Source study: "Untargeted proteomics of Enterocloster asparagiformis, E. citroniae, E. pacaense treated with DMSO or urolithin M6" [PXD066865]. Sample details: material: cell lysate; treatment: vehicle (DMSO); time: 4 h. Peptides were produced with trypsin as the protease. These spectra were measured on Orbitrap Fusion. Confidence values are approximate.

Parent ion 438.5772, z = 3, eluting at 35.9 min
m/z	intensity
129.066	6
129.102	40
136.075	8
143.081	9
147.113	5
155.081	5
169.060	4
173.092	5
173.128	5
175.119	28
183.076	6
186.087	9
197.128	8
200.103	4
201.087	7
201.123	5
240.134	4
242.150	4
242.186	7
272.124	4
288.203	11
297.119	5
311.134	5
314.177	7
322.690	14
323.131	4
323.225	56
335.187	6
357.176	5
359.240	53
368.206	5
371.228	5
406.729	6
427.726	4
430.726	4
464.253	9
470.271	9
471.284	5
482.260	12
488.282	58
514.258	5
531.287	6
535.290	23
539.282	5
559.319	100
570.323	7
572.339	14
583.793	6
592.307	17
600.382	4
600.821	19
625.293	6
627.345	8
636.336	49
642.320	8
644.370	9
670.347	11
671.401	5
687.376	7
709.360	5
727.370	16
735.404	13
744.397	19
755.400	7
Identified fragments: 175.119 [y1], 288.203 [y2], 359.240 [y3], 488.282 [y4], 559.319 [y5], 687.376 [y6], 744.397 [y7], 600.821 [y11++], 242.186 [b2], 371.228 [b3], 570.323 [b5], 627.345 [b6], 314.177 [b6++], 755.400 [b7], 470.271 [y4-H2O], 670.347 [y6-NH3], 335.187 [y6-H2O++], 727.370 [y7-NH3], 427.726 [y8-H2O++], 592.307 [y11-NH3++], 173.092 [internal-EA-CO], 183.076 [internal-EA-H2O], 186.087 [internal-QG], 200.103 [internal-AQ], 201.087 [internal-EA], 272.124 [internal-AEA]
Candidate: IKEAQGQAEAIR
Confidence in the match: 0.99
Calculated monoisotopic mass: 1312.7099 Da | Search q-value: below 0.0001 | Source protein: Peptidase (ABID13_004744, A0A3E2VE98) | Protein positions: 236-247 | Protein's organism: Enterocloster citroniae | Neutral mass: 1312.710 Da
Probably mixed in: AAVTAAM[+15.9949]VK, 2+, precursor 439.24. Ions: 143.081 [b2], 147.113 [y1], 242.150 [b3], 464.253 [y4], 535.290 [y5], 636.336 [y6], 735.404 [y7]